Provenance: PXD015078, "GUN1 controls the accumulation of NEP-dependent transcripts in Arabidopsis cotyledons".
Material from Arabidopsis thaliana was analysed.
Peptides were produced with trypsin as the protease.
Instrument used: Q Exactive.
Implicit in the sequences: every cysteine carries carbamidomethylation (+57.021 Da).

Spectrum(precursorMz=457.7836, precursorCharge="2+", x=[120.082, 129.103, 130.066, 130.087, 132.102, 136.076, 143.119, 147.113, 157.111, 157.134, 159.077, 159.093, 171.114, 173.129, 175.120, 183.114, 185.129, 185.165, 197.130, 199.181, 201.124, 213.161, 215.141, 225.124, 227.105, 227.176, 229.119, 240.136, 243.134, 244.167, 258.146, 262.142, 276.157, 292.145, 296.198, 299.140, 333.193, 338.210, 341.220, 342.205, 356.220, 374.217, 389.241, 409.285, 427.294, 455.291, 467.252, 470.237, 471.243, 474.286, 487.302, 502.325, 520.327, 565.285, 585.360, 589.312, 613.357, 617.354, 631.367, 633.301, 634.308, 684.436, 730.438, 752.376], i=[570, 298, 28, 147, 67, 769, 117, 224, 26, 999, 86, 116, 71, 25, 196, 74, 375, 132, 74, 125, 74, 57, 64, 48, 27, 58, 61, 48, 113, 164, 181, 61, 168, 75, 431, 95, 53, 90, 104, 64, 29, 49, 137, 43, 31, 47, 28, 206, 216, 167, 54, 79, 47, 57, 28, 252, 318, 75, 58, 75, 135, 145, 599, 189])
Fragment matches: {"y1": 147.113, "y2": 276.157, "y3": 389.241, "y4": 502.325, "y5": 617.354, "y6": 730.438, "b2": 185.129, "y1-H2O": 129.103, "y1-NH3": 130.087, "y2-H2O": 258.146, "a2": 157.134, "int IIE-H2O": 338.210, "int LLD": 342.205, "int IIE": 356.220, "int LLDI": 455.291, "int DIIE": 471.243}
Top candidate: ALLDIIEK
Match probability: 0.50
Could also be: ALIDLIEK 0.50
Leucine and isoleucine cannot be told apart here.
Neutral mass: 913.553 Da